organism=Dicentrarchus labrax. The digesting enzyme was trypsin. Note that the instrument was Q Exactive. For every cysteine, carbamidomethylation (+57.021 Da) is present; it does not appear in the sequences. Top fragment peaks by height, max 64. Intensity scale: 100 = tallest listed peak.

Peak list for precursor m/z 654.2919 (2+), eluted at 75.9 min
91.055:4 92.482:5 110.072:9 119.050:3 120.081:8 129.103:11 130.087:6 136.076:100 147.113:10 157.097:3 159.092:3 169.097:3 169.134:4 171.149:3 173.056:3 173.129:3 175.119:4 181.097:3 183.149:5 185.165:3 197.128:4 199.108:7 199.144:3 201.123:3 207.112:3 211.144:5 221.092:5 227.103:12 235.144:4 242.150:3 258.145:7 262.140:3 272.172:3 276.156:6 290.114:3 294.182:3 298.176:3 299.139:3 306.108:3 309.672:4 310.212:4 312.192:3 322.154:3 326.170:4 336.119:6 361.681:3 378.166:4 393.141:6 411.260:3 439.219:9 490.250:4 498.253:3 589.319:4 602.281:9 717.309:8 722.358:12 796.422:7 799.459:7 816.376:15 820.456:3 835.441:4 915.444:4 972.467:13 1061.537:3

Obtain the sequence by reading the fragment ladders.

The precursor is at m/z 654.2919, its charge is 2+, and its neutral mass is 1306.569 Da.

y series, read from the C-terminus, beginning at water plus a proton (19.018):
y1 147.113: +128.095 = K
y2 276.156: +129.043 = E
y3 439.219: +163.063 = Y
y4 602.281: +163.062 = Y
y5 717.309: +115.028 = D
y6 816.376: +99.067 = V
y7 915.444: +99.068 = V
y8 972.467: +57.023 = G
From: last y ion; to: whole peptide (MH+); difference: 335.11 = an unread stretch

b series, N-terminal residue first, counted from a proton (1.007):
b2 173.056: +172.049 = possibly D + G
b3 336.119: +163.063 = Y
b4 393.141: +57.022 = G

So far the sequence reads [172.049 Da]YGVVDYYEK, with masses in place of the unread parts.

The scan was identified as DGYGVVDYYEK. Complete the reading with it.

172.049 Da is DG, whose residues add up to 172.048.
The whole peptide comes to 1306.572 Da, against 1306.569 measured.

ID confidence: 99%
Assigned peaks: 136.076 (imm. Y); 816.376 (y6); 972.467 (y8); 129.103 (y1-H2O); 147.113 (y1); 602.281 (y4); 439.219 (y3); 717.309 (y5); 258.145 (y2-H2O); 393.141 (b4); 130.087 (y1-NH3); 336.119 (b3); 276.156 (y2); 221.092 (internal GY); 378.166 (internal VDY); 915.444 (y7); 199.144 (internal VV); 171.149 (internal VV-CO); 173.056 (b2); 157.097 (internal GV)
Another precursor seems to contribute: GHRIEEIPEVPLVVEDK/3 at m/z 653.69, with 262.140 (y2); 490.250 (y4); 589.319 (y5); 722.358 (b6); 799.459 (y7); 835.441 (b7); 1061.537 (b9)